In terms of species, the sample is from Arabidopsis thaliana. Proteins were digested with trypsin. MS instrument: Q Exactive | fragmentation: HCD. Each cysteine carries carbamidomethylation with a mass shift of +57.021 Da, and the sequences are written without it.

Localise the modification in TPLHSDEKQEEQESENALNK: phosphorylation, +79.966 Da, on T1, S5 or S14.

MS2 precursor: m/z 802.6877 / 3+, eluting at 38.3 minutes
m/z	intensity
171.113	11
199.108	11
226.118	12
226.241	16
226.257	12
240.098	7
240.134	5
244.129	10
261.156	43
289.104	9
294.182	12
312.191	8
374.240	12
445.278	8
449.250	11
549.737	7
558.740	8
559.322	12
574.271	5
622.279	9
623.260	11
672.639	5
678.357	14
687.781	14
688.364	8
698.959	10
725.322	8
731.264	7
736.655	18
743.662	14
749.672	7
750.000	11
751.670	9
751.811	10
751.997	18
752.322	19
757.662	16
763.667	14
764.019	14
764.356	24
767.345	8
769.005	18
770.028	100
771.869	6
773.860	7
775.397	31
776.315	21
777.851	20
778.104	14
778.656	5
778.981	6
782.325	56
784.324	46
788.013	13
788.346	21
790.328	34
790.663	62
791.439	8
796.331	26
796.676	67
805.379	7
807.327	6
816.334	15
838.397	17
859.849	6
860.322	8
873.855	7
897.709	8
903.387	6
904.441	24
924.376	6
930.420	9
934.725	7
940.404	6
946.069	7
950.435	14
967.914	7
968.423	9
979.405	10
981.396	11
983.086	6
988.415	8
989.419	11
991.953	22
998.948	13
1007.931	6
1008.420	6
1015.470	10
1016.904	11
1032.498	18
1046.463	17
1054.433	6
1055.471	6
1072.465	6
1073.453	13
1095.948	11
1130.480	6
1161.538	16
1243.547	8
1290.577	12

b2 at 199.108, b4 at 449.250 and y16²⁺ at 979.405 will fit S5 but will not fit T1. Supporting ion data: y7 at 775.397, y8 at 904.441 and y9 at 1032.498. Fit: S5, not S14. The site of modification is S5; the peptide is TPLHS[Phospho]DEKQEEQESENALNK.

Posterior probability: 0.99
Labelled peaks:
* 261.156 = y2
* 374.240 = y3
* 445.278 = y4
* 559.322 = y5
* 688.364 = y6
* 775.397 = y7
* 904.441 = y8
* 1032.498 = y9
* 1161.538 = y10
* 1290.577 = y11
* 838.397 = y14²⁺
* 979.405 = y16²⁺
* 698.959 = y17³⁺
* 736.655 = y18³⁺
* 769.005 = y19³⁺
* 199.108 = b2
* 312.191 = b3
* 449.250 = b4
* 860.322 = b7
* 988.415 = b8
* 558.740 = b9²⁺
* 623.260 = b10²⁺
* 687.781 = b11²⁺
* 751.811 = b12²⁺
* 816.334 = b13²⁺
* 859.849 = b14²⁺
* 924.376 = b15²⁺
* 981.396 = b16²⁺
* 1016.904 = b17²⁺
* 1073.453 = b18²⁺
* 1130.480 = b19²⁺
* 244.129 = y2-NH3
* 1015.470 = y9-NH3
* 930.420 = y16-H3PO4²⁺
* 998.948 = y17-H3PO4²⁺
* 294.182 = b3-H2O
* 549.737 = b9-H2O²⁺
* 574.271 = b10-H3PO4²⁺
* 767.345 = b13-H3PO4²⁺
* 807.327 = b13-H2O²⁺
* 967.914 = b17-H3PO4²⁺
* 171.113 = a2
* 770.028 = precursor-H3PO4³⁺
* 796.676 = precursor-H2O³⁺
* 968.423 = b17-H3PO4²⁺ 13C